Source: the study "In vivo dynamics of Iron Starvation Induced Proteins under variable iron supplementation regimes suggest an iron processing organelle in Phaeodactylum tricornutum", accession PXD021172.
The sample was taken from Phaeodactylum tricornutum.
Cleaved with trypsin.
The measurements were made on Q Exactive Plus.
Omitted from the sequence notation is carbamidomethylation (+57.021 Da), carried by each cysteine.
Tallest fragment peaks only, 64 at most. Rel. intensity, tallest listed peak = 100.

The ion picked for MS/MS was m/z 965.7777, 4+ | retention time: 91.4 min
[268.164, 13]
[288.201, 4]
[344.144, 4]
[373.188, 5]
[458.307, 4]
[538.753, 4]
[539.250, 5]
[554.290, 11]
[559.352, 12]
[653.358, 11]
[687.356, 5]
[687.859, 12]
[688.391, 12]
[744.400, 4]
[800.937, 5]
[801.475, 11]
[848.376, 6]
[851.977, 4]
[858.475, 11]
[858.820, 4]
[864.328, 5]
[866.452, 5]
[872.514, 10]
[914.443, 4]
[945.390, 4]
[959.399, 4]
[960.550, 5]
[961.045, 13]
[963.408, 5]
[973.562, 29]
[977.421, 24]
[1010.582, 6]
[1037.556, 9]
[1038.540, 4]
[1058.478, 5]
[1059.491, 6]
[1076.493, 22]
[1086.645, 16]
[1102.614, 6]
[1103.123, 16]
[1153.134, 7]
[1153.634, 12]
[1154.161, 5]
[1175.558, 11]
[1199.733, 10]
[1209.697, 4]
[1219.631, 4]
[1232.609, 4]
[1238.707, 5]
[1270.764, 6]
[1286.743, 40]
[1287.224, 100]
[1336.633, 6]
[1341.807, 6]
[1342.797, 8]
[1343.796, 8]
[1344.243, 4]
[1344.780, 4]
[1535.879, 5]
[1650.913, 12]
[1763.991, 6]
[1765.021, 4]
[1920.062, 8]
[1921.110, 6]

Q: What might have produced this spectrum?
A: VICSTTADEVVLPGLTGQVGVLDGHAALITALETGLLR (0.99)

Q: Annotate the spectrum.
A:
int LPG: 268.164
y2: 288.201
int DEV: 344.144
b3: 373.188
y4: 458.307
int PGLTGQ: 554.290
y5: 559.352
y6: 688.391
y7: 801.475
b8: 848.376
y8: 872.514
b9-H2O: 959.399
y19 2+: 960.550
y9: 973.562
b9: 977.421
b10-H2O: 1058.478
b10: 1076.493
y10: 1086.645
y22 2+: 1102.614
y23 2+: 1153.134
y23 2+ 13C: 1153.634
b11: 1175.558
y11: 1199.733
y24 2+: 1209.697
y12: 1270.764
y26 2+: 1286.743
y13: 1341.807
y15: 1535.879
y16: 1650.913
y17: 1763.991
y19: 1920.062

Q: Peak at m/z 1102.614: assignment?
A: m/z 1102.614 is y22 2+: the last 22 residues (GQVGVLDGHAALITALETGLLR), charge 2+.

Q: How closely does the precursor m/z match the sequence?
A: m/z (calc) = 965.7764; error = +1.3 ppm.